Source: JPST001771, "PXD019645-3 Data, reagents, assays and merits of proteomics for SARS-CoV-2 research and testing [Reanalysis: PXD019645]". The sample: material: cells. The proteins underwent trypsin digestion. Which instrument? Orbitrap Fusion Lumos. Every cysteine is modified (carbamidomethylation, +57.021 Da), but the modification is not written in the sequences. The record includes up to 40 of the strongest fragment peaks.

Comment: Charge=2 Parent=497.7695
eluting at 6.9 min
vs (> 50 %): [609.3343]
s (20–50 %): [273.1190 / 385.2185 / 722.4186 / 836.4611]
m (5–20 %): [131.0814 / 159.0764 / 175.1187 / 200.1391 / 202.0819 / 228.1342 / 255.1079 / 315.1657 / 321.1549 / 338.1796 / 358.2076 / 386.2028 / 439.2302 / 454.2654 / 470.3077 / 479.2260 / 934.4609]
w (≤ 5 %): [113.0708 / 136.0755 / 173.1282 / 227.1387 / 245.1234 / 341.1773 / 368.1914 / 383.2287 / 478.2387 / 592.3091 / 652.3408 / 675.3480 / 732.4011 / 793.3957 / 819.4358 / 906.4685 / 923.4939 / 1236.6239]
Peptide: ASNLIGTYR
Chance of being right: 0.99
Monoisotopic mass: 993.5243 Da | Precursor error: +0.1 ppm | Matched intensity: 77% | Bond coverage: 7 of 8 | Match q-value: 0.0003 | Neutral mass: 993.524 Da | Residues the ladder does not order: I5-G6
Fragment matches: 131.08 = a2+; 136.08 = imm(Y); 159.08 = b2+; 175.12 = y1+; 200.14 = internal-NL-CO; 202.08 = internal-SN; 228.13 = internal-NL; 245.12 = a3+; 255.11 = b3-H2O+; 273.12 = b3+; 315.17 = internal-SNL; 321.15 = y2-NH3+; 338.18 = y2+; 358.21 = a4+; 368.19 = b4-H2O+; 386.20 = b4+; 439.23 = y3+; 478.24 = y4-H2O+; 479.23 = y4-NH3+; 592.31 = y5-NH3+; 609.33 = y5+; 722.42 = y6+; 819.44 = y7-NH3+; 836.46 = y7+; 906.47 = y8-NH3+; 923.49 = y8+